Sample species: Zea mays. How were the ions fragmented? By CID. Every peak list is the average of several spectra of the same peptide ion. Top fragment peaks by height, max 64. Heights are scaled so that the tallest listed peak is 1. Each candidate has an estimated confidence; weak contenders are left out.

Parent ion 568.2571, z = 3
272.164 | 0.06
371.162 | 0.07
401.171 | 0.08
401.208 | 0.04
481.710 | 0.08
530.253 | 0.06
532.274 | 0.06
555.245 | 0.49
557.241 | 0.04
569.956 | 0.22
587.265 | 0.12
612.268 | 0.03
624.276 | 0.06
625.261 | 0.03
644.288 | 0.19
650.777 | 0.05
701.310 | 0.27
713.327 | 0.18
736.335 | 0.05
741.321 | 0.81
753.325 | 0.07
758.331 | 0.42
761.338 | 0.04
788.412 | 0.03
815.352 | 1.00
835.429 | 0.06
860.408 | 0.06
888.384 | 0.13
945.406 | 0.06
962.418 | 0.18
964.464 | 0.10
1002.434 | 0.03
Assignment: REDPGWFGGGGGEEPR (confidence 0.99)
Mods: none
Share of listed intensity explained: 83%
Backbone bonds with an ion: 11 of 15
Peak identities: y2 at 272.164, b6(2+) at 371.162, b3 at 401.171, y3 at 401.208, y10(2+) at 481.710, y4 at 530.253, b5 at 555.245, y5 at 587.265, y6 at 644.288, y7 at 701.310, a6 at 713.327, b6 at 741.321, y8 at 758.331, y9 at 815.352, b7 at 888.384, b8 at 945.406, y10 at 962.418, b9 at 1002.434